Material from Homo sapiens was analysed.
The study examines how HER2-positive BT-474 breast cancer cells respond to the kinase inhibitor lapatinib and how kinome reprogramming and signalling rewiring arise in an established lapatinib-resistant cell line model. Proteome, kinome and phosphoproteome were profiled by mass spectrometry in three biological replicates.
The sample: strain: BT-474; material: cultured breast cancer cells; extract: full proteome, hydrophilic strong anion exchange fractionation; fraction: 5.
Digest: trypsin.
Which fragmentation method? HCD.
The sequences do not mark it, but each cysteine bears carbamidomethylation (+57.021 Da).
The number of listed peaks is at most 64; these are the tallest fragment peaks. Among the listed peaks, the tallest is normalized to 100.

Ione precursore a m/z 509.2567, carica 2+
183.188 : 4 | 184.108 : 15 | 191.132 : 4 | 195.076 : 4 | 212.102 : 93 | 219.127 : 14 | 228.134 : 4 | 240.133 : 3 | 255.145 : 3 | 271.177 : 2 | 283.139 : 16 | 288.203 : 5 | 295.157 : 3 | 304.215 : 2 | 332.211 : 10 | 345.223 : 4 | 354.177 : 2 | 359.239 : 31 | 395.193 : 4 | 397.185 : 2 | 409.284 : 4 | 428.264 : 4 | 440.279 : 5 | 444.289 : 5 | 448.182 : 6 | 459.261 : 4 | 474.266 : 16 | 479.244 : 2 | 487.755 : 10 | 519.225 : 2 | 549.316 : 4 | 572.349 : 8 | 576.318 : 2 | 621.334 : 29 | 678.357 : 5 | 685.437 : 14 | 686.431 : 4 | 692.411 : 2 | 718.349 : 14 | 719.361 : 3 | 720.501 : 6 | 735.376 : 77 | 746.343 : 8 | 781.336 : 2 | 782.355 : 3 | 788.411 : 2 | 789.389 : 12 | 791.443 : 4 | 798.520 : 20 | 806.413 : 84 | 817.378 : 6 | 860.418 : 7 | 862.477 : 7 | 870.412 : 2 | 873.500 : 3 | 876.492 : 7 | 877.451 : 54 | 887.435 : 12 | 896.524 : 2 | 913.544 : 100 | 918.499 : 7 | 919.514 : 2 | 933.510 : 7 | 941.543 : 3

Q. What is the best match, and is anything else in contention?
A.
* [Carbamyl]-PAANFDAIR (confident, 99%)

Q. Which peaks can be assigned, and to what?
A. y2 288.203; y3 359.239; y4 474.266; y5 621.334; y6 735.376; y7 806.413; y8 877.451; b2 212.102; b3 283.139; b4 397.185; y2-NH3 271.177; y6-NH3 718.349; y7-NH3 789.389; y7-NH3^2 395.193; y8-NH3 860.418; a2 184.108; a3 255.145; ANFD internal 448.182

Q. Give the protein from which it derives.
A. Annexin A7 (ANXA7, P20073), residues 181 to 189.

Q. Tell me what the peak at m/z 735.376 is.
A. It is y6 at m/z 735.376: the last 6 residues (NFDAIR), charge 1+.